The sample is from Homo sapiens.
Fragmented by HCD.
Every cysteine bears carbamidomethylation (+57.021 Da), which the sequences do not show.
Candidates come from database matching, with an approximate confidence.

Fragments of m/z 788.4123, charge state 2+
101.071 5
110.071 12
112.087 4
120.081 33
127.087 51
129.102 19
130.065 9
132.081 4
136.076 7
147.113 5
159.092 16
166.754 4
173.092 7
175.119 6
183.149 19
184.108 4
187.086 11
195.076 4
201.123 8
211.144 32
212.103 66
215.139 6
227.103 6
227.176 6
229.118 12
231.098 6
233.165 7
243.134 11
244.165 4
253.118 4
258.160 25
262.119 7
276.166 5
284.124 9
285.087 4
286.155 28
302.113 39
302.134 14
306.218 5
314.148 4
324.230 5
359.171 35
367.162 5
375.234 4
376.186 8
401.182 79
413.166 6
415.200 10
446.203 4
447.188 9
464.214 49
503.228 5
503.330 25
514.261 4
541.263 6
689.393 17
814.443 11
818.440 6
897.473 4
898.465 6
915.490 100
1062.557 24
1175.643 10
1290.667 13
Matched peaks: 276.166 (y2 +RT), 375.234 (y3 +V), 503.330 (y4 +K), 689.393 (y6 +AD), 818.440 (y7 +E), 915.490 (y8 +P), 1062.557 (y9 +F), 1175.643 (y10 +L), 1290.667 (y11 +D), 286.155 (b2 +VW), 401.182 (b3 +D), 514.261 (b4 +L), 897.473 (y8-H2O), 898.465 (y8-NH3), 258.160 (a2), 201.123 (int DL-CO), 227.103 (int PE), 229.118 (int DL), 302.113 (int WD), 376.186 (int DLF), 413.166 (int PEAD), 415.200 (int WDL), 541.263 (int PEADK), 112.087 (imm R-NH3), 120.081 (imm F), 159.092 (imm W)
Putative peptide: VWDLFPEADKVRT, 99%
Modifications: none; Formula: C73H110N18O21; Mass error: +0.5 ppm; Matched intensity: 51%; Bonds covered: 9 of 12; Precursor neutral mass: 1574.810 Da; Order taken from the database: V1-W2, A8-D9, R12-T13